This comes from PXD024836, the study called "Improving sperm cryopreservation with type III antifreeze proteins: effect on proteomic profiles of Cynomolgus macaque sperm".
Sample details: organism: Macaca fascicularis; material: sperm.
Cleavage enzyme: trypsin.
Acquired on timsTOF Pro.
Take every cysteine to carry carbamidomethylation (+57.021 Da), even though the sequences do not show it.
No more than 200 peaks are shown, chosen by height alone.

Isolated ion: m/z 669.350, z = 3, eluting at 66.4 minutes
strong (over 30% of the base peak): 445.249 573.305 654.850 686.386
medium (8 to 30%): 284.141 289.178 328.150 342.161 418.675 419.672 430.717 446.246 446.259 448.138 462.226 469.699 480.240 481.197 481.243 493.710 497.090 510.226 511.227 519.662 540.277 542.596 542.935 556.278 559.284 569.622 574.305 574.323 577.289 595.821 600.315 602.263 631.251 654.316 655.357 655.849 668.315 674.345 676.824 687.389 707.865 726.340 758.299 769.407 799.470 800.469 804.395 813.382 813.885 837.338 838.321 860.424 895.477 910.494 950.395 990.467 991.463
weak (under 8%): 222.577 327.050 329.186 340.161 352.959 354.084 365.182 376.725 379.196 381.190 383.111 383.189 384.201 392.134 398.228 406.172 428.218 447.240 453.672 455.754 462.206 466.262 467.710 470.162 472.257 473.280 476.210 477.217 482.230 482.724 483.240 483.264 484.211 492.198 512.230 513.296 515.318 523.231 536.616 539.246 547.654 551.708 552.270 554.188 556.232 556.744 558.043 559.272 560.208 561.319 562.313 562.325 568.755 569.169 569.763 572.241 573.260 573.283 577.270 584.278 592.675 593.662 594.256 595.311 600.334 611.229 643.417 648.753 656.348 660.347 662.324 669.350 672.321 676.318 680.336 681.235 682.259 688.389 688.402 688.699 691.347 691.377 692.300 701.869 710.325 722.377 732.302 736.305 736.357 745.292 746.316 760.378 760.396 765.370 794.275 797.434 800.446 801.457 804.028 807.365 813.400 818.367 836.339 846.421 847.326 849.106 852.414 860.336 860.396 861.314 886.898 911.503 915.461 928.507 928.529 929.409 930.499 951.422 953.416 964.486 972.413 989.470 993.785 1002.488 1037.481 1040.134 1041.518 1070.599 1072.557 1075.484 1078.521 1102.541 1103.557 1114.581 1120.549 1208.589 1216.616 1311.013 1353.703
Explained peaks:
ion	m/z
y4+	445.249
y5+	573.305
y6+	686.386
y7+	799.470
y8+	928.507
y9+	1114.581
y11++	654.850
b10+	1078.521
y4-NH3+	428.218
y5-NH3+	556.278
y8-H2O+	910.494
y8-H2O++	455.754
b7-H2O+	680.336
precursor+++	669.350
internal PPPS	379.196
internal PPW	381.190
internal PPST	383.189
internal PPPST	480.240
internal PPWE	510.226
internal PPPSTP	577.289
internal PPPST isotope	481.243
internal PPWE isotope	511.227
y5+ isotope	574.305
y11++ isotope	655.357
y6+ isotope	687.389
y6+ 2nd isotope	688.389
y7+ isotope	800.469
y8-H2O+ isotope	911.503
Proposed sequence: AFPPPSTPPWELLQAQAR (90%)
Modifications: none | Molecular formula: C94H140N24O25 | Calculated mass: 2005.0421 Da | Intensity explained: 30% | Bonds covered: 7 of 17 | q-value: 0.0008 | Precursor neutral mass: 2005.028 Da